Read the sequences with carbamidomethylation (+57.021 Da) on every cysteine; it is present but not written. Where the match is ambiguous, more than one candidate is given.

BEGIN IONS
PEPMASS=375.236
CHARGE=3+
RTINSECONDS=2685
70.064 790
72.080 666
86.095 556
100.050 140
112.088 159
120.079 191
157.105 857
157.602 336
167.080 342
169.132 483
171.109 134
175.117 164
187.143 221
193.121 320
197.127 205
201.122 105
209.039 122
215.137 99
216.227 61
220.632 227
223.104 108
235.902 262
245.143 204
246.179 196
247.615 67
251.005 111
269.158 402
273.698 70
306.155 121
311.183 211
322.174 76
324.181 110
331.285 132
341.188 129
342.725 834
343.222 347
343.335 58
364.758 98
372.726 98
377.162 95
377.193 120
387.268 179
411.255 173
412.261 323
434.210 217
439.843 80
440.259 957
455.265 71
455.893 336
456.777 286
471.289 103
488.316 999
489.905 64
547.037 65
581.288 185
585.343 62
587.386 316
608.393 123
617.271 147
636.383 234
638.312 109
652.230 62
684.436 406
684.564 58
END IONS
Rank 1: RSPVPVTIVR, near certain, 99%
Bonds covered: 6 of 9
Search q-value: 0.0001
From protein: Universal stress protein (usp24, I3R749)
Organism: Haloferax mediterranei
Observed mass: 1122.686 Da
Residues whose order the peaks leave open: R1-P3, I8-V9
Fragment annotation: 175.12 [y1]; 387.27 [y3]; 488.32 [y4]; 587.39 [y5]; 684.44 [y6]; 342.73 [y6++]; 341.19 [b3]; 440.26 [b4]; 220.63 [b4++]; 269.16 [b5++]; 636.38 [b6]; 471.29 [y4-NH3]; 412.26 [a4]; 169.13 [int. PV-CO]; 187.14 [int. TI-CO]; 197.13 [int. PV]; 201.12 [int. VT]; 215.14 [int. TI]; 411.26 [int. PVTI]; 70.06 [Imm-P]; 72.08 [Imm-V]; 86.10 [Imm-L/I]; 112.09 [Imm-R-NH3]

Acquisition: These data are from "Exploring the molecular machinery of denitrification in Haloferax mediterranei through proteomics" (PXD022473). The sample originates from Haloferax mediterranei ATCC 33500. enzyme=trypsin. The experiment used CID for fragmentation.